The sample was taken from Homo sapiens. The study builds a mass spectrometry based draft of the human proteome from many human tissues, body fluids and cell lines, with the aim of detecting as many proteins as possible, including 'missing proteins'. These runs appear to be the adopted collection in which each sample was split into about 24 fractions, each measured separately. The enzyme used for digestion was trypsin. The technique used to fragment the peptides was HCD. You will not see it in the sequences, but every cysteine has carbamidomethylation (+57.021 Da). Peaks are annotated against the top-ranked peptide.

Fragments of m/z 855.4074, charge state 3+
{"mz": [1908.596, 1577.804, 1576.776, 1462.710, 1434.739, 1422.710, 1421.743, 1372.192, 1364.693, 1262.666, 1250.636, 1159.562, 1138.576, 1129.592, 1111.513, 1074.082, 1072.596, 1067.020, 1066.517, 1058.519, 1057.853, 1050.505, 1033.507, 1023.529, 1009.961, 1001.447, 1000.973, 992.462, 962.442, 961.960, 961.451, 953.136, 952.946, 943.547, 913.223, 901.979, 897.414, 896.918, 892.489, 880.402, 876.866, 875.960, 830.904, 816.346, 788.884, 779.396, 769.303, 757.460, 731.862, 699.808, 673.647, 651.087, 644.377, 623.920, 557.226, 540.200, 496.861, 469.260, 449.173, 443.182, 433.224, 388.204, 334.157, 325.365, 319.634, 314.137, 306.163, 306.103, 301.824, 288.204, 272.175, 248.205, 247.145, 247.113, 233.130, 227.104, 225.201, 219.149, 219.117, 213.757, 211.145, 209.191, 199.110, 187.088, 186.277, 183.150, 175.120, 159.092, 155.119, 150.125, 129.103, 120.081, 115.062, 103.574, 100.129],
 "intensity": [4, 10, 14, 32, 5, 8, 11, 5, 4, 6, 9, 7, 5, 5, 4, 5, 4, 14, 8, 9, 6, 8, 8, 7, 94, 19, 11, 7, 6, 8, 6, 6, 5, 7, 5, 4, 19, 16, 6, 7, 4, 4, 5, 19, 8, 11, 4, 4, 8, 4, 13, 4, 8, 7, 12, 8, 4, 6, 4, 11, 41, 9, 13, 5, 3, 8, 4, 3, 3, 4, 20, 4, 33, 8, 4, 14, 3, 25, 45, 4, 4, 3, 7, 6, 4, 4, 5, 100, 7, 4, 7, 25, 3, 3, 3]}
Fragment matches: 175.120 [y(1) +R] | 469.260 [y(3) +FF] | 779.396 [y(5) +YF] | 892.489 [y(6) +I] | 1250.636 [y(9) +DDK] | 1462.710 [y(11) +PD] | 731.862 [y(11)++] | 1576.776 [y(12) +N] | 788.884 [y(12)++] | 896.918 [y(14)++ +SE] | 961.451 [y(15)++ +E] | 1009.961 [y(16)++ +P] | 1066.517 [y(17)++ +I] | 1159.562 [y(18)++ +W] | 247.145 [b(2) +VF] | 433.224 [b(3) +W] | 952.946 [y(15)-NH3++] | 1000.973 [y(16)-H2O++] | 1001.447 [y(16)-NH3++] | 219.149 [a(2)] | 183.150 [internal-IP-CO] | 199.110 [internal-PE-CO] | 211.145 [internal-IP] | 227.104 [internal-PE] | 306.163 [internal-FW-CO] | 314.137 [internal-PES] | 334.157 [internal-FW] | 443.182 [internal-PESE] | 557.226 [internal-PESEN] | 120.081 [imm. F] | 159.092 [imm. W] | 897.414 [y(14)++ isotope] | 961.960 [y(15)++ isotope] | 1067.020 [y(17)++ isotope]
Best candidate: VFWIPESENPDDDKIYFFFR (near certain)
Elemental formula: C124H166N26O34
Calculated monoisotopic mass: 2563.2060 Da
Mass error: -2.2 ppm
Bond coverage: 12 of 19
Protein's organism: Homo sapiens
Neutral mass: 2563.200 Da
Order taken from the database: V1-F2, S7-E8, P10-D11, D12-K14, Y16-F17
Probably mixed in: M[Oxidation]VSDINNGWQHLEQAEKGYEEWLLNEIR/4 at m/z 855.15, with 247.113 [b(2)] | 288.204 [y(2)] | 449.173 [b(4)] | 644.377 [y(5)] | 757.460 [y(6)] | 943.547 [y(7)] | 1072.596 [y(8)] | 1364.693 [y(10)]